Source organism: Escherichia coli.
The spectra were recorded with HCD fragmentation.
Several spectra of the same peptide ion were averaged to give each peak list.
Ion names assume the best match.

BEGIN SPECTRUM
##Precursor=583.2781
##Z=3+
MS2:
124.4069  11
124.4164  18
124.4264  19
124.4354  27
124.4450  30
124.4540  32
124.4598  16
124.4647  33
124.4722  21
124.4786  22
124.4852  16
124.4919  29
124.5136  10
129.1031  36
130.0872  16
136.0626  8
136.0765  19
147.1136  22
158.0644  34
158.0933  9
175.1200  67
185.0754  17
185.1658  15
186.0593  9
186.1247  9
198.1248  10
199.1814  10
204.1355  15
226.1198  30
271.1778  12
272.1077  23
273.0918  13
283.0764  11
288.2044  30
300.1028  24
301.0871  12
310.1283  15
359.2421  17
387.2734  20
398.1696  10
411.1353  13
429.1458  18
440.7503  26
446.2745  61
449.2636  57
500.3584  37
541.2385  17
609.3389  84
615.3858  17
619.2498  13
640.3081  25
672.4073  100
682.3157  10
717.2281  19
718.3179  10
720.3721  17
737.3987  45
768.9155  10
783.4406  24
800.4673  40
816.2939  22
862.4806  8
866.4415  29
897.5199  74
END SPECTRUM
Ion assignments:
m/z 175.1200: y1+ +R
m/z 288.2044: y2+ +L
m/z 387.2734: y3+ +V
m/z 500.3584: y4+ +L
m/z 615.3858: y5+ +D
m/z 672.4073: y6+ +G
m/z 800.4673: y7+ +Q
m/z 897.5199: y8+ +P
m/z 449.2636: y8++
m/z 158.0933: y1-NH3+
m/z 271.1778: y2-NH3+
m/z 783.4406: y7-NH3+
m/z 440.7503: y8-NH3++
m/z 398.1696: int. PQGD
ID: MS(+79.97)TTHNVPQGDLVLR
Assignment confidence: low
Close rivals: MST(+79.97)THNVPQGDLVLR - very low; MSTT(+79.97)HNVPQGDLVLR - very low
From protein: Acyl-CoA thioester hydrolase YciA (yciA, P0A8Z0)